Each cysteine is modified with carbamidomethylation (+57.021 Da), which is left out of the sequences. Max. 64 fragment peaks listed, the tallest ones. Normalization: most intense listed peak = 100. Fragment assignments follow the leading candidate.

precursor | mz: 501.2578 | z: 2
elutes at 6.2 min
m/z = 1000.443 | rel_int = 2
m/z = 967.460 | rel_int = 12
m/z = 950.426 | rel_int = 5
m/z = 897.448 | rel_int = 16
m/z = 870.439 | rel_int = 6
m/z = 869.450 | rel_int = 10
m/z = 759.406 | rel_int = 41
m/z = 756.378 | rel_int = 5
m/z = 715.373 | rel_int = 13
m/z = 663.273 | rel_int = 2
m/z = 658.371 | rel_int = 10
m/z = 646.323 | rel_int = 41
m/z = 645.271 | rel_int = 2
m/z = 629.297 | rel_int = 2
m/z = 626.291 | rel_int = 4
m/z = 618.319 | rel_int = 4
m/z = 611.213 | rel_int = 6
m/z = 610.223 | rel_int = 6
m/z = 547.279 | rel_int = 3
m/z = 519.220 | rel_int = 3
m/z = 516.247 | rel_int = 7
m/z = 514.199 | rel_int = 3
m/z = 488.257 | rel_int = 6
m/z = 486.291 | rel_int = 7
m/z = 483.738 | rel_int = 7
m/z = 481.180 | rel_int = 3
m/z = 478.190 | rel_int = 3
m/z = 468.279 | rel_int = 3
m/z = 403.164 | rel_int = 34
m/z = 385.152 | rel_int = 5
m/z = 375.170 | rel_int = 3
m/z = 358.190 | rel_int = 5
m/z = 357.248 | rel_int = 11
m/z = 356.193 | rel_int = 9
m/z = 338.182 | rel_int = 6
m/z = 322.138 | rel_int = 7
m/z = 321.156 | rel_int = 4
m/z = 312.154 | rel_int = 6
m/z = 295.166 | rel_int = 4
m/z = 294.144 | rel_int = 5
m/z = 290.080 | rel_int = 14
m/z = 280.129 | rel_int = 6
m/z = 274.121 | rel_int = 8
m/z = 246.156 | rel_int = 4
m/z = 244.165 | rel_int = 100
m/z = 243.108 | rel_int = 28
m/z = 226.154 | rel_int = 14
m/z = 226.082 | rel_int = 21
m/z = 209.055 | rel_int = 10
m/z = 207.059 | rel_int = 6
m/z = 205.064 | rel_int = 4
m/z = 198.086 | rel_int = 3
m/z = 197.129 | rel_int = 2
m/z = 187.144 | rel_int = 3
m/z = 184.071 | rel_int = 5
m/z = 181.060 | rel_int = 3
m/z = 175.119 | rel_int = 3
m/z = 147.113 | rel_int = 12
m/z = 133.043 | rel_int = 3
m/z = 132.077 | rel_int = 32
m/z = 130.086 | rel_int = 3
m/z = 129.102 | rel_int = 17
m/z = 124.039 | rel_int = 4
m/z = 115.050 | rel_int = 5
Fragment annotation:
244.165	y2
646.323	y5
759.406	y6
403.164	LCE internal
243.108	b2
226.082	b2-NH3
129.102	y1-H2O
226.154	y2-H2O
290.080	CE internal
147.113	y1
357.248	y3
869.450	y7-H2O
356.193	b3
274.121	LC internal
486.291	y4
516.247	LCEI internal
338.182	b3-H2O
870.439	y7-NH3
385.152	LCE-H2O internal
468.279	y4-H2O
130.086	y1-NH3
133.043	imm. C(cam)
629.297	y5-NH3
645.271	b5
Possible sequences:
- NQLCEIPK	0.99
Chemical formula: C42H72N12O14S | Precursor mass error: -0.1 ppm | Matched intensity: 63% | Cleavages seen: 6 of 7 | Observed mass: 1000.501 Da | Order not fixed by the main ion series: N1-Q2

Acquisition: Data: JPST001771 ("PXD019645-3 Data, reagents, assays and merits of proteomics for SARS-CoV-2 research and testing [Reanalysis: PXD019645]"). Conditions of this sample: material: cells. enzyme=trypsin. MS instrument: Orbitrap Fusion Lumos.